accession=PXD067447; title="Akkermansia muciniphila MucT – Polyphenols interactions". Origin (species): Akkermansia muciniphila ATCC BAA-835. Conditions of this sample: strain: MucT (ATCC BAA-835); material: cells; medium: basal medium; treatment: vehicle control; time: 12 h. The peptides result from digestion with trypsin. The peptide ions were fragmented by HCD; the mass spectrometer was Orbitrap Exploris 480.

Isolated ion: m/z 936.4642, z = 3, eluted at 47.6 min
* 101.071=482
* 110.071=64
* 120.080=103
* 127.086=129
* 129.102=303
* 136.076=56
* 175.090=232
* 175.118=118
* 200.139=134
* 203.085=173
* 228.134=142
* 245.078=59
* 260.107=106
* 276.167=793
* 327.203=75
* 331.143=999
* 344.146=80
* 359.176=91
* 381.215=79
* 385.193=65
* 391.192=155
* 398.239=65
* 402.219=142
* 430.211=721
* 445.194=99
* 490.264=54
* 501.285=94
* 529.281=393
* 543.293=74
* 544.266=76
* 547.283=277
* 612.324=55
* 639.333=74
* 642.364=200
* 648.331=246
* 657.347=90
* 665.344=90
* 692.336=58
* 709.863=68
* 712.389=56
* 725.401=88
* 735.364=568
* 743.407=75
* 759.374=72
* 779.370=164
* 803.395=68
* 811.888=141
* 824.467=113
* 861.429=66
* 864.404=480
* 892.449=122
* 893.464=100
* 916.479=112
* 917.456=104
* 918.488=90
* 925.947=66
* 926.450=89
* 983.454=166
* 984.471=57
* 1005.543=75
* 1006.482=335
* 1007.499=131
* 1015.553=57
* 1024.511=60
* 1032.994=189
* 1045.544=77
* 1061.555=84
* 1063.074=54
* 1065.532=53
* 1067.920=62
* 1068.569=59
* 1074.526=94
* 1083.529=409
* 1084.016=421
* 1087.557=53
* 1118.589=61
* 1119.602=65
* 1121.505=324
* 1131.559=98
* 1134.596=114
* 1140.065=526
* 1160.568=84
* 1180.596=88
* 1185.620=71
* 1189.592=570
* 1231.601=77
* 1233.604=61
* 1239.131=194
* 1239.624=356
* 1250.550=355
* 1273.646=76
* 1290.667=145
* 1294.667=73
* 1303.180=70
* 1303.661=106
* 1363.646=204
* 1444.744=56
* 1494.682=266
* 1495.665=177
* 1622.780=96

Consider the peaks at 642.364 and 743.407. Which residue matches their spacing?
Difference 101.043, in line with threonine (T) (residue mass 101.048).

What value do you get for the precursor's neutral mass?
Applying (m/z − 1.00728) × 3 yields 2806.371 Da.

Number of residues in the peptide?
Residue count: 26.

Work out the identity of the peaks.
Imm-Q (101.071) | a2+ (175.090) | y1+ (175.118) | int(QV-CO) (200.139) | b2+ (203.085) | int(QV) (228.134) | int(DE) (245.078) | int(MQ) (260.107) | y2+ (276.167) | int(QVV) (327.203) | b3+ (331.143) | int(VDE) (344.146) | y7-H2O++ (359.176) | y3+ (391.192) | a4+ (402.219) | b4+ (430.211) | int(TVDE) (445.194) | y4+ (490.264) | a5+ (501.285) | b5+ (529.281) | y5+ (547.283) | b6+ (642.364) | y6+ (648.331) | b7-H2O+ (725.401) | y7+ (735.364) | b7+ (743.407) | y15++ (811.888) | b8-H2O+ (824.467) | y16++ (861.429) | y8+ (864.404) | b16-H2O++ (892.449) | y17++ (925.947) | y17++ 13C (926.450) | y18++ (983.454) | y10+ (1006.482) | y19++ (1032.994) | y20-H2O++ (1074.526) | y20++ (1083.529) | y11+ (1121.505) | y21-NH3++ (1131.559) | y21++ (1140.065) | y22-H2O++ (1180.596) | b11+ (1185.620) | y22++ (1189.592) | y23++ (1239.131) | y23++ 13C (1239.624) | y12+ (1250.550) | y13+ (1363.646) | b13+ (1444.744) | y14+ (1494.682) | y15+ (1622.780)

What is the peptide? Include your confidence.
AMQVVLTVDEVKMLEDAAESTGVDTR (99%)

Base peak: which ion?
The m/z 331.143 peak is b3+, meaning the first 3 residues (AMQ), charge 1+.

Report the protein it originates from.
Aldo/keto reductase (Amuc_1807, B2UN14), residues 281 to 306.

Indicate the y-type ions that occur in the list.
y1, y2, y3, y4, y5, y6, y7, y8, y10, y11, y12, y13, y14, y15, y16, y17, y18, y19, y20, y21, y22 and y23.